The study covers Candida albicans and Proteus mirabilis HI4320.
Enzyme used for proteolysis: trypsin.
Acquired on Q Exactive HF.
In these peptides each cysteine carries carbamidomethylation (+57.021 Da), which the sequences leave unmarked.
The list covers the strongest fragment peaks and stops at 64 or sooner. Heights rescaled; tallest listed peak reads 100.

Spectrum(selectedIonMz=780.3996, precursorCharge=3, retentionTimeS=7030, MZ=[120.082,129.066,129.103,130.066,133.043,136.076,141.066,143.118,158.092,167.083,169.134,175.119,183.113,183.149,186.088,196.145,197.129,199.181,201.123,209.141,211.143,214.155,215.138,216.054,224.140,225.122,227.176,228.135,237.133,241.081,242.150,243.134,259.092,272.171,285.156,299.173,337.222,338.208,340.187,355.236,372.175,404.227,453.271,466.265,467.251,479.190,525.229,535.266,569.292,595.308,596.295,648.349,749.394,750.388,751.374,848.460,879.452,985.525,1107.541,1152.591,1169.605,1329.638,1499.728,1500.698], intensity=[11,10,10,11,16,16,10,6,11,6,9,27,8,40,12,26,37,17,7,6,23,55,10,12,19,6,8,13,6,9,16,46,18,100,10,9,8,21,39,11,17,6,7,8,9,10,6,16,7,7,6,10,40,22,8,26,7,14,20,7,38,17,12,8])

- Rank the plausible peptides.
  {"QLLEEVQGICPSHVTIMQTR": 0.99}

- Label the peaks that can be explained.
  y1+ at 175.12, y3+ at 404.23, y4+ at 535.27, y5+ at 648.35, y6+ at 749.39, y7+ at 848.46, y8+ at 985.53, y10+ at 1169.61, y11+ at 1329.64, y13+ at 1499.73, y13++ at 750.39, b2+ at 242.15, b3+ at 355.24, y1-NH3+ at 158.09, b2-H2O+ at 224.14, b2-NH3+ at 225.12, b3-H2O+ at 337.22, b3-NH3+ at 338.21, b4-H2O+ at 466.27, b4-NH3+ at 467.25, b5-H2O+ at 595.31, b5-NH3+ at 596.30, b8-H2O+ at 879.45, b10-H2O+ at 1152.59, a2+ at 214.16, internal VQG at 285.16, internal QGI at 299.17, internal LEE at 372.18, imm C(cam) at 133.04

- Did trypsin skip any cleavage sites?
  None.

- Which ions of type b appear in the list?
  b2 and b3.

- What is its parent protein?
  UTP--glucose-1-phosphate uridylyltransferase (C7FFE7, Proteus mirabilis), residues 89 to 108 (shared; other genes: 1).